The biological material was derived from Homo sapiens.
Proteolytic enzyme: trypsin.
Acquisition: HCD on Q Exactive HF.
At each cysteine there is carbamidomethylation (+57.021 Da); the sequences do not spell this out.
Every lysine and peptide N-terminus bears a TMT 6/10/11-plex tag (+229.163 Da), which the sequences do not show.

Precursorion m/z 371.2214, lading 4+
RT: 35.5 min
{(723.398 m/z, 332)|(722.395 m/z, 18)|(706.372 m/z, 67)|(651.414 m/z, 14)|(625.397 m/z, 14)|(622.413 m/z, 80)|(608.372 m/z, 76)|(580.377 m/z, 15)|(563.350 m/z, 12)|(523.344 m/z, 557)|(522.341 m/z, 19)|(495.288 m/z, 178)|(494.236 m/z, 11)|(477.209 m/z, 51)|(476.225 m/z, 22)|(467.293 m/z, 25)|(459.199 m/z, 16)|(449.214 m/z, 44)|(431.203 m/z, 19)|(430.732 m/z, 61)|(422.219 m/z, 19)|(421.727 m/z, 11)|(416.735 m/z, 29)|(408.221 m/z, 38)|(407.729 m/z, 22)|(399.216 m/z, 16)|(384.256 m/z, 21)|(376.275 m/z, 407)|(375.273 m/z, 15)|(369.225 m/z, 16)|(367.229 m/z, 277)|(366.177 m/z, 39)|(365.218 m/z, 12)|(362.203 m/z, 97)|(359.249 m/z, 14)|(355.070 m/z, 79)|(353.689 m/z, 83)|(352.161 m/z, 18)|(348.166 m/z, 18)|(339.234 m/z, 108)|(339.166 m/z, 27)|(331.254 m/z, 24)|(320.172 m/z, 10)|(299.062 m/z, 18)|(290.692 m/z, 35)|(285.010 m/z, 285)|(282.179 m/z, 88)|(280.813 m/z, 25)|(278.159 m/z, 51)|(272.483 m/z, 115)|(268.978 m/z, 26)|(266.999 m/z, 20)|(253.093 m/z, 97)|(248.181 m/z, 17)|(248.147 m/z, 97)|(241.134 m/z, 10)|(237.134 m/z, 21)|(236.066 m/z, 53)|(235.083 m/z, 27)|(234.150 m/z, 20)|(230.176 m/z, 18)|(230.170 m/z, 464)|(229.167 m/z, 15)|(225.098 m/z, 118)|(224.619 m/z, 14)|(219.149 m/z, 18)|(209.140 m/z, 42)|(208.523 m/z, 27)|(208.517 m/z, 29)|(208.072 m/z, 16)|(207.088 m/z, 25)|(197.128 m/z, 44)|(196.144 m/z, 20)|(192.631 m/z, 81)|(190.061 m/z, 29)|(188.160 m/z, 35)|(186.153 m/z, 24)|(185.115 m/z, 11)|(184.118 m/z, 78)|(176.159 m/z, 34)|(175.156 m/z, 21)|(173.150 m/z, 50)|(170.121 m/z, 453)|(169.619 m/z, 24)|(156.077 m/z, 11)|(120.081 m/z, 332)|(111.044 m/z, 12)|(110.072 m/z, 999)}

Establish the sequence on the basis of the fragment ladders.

Neutral precursor mass: 1480.856 Da, from m/z 371.2214 at charge 4+.

y-ion ladder, read starting at the C-terminus, from H2O plus a proton (19.018):
y1 376.275: +357.257 = K(+229.16)
y2 523.344: +147.069 = F
y3 622.413: +99.069 = V
How far from the last y ion to MH+? 859.45 = a gap, left open

b fragments, read from the N-terminus, starting with one proton (1.007):
b1 367.229: +366.222 = H with the terminal +229.16
b2 495.288: +128.059 = Q
b3 608.372: +113.084 = L/I
b4 723.398: +115.026 = D

Across the two ladders, b 723.398 to the complement of y 622.413: 137.06 = H

matched_peptide = HQLDHVFK; calculated_mass = 1480.856 Da. These steps cannot tell L from I.

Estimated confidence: secure, 99%
Annotation:
immonium H	110.07
immonium F	120.08
b_1++	184.12
internal HV-CO	209.14
internal DH-CO	225.10
tag ion	230.17
internal HV	237.13
b_2++	248.15
internal DH	253.09
a_1	339.23
internal DHV	352.16
b_4-NH3++	353.69
y_1-NH3	359.25
b_4++	362.20
internal LDH	366.18
b_1	367.23
y_1	376.28
b_5-H2O++	421.73
b_5-NH3++	422.22
b_5++	430.73
a_2	467.29
internal QLDH	494.24
b_2	495.29
y_2	523.34
a_3	580.38
b_3	608.37
y_3	622.41
b_4-NH3	706.37
b_4	723.40